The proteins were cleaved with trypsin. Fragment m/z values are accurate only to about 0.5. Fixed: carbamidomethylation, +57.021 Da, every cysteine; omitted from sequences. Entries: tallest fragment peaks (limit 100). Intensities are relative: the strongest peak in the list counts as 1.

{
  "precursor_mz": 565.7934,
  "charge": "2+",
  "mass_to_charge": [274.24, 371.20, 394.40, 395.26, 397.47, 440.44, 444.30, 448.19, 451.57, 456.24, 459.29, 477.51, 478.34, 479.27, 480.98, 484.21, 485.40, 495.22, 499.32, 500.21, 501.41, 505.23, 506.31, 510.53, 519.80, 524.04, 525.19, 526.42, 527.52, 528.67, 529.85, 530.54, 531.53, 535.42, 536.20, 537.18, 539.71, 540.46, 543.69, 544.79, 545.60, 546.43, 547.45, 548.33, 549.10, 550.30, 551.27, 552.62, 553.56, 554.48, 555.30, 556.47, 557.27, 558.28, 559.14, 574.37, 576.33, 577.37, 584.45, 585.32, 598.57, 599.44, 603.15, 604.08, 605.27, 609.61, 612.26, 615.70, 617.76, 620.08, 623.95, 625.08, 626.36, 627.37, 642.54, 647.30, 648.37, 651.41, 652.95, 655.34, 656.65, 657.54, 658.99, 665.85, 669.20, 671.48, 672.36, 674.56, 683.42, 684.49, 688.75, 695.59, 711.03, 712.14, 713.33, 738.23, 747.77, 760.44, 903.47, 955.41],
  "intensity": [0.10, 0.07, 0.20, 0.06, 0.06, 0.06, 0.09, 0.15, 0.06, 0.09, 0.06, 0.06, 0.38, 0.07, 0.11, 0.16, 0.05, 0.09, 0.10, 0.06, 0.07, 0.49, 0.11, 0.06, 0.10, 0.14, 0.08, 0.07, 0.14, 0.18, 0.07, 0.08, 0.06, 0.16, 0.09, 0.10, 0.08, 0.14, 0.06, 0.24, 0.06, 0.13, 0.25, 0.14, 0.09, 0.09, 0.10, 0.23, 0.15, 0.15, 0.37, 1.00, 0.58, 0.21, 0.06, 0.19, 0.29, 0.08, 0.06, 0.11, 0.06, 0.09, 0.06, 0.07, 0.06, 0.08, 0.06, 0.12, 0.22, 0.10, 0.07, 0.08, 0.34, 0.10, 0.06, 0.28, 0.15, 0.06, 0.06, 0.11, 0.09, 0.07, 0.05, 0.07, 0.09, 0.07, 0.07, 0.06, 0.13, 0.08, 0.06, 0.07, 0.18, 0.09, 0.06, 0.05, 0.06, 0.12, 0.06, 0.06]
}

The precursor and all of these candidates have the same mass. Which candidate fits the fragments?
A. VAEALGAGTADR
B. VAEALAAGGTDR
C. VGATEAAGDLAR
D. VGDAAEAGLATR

B, namely VAEALAAGGTDR. How many b and y ions does each candidate match? 7 for A, 11 for B, 3 for C and 3 for D.

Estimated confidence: secure
Labelled peaks:
371.20  b(4)
448.19  y(4)
456.24  a(5)
480.98  y(10)++
484.21  b(5)
485.40  b(5) isotope
505.23  y(5)
506.31  y(5) isotope
555.30  b(6)
556.47  parent-H2O++
576.33  y(6)
577.37  y(6) isotope
626.36  b(7)
627.37  b(7) isotope
647.30  y(7)
648.37  y(7) isotope
683.42  b(8)
760.44  y(8)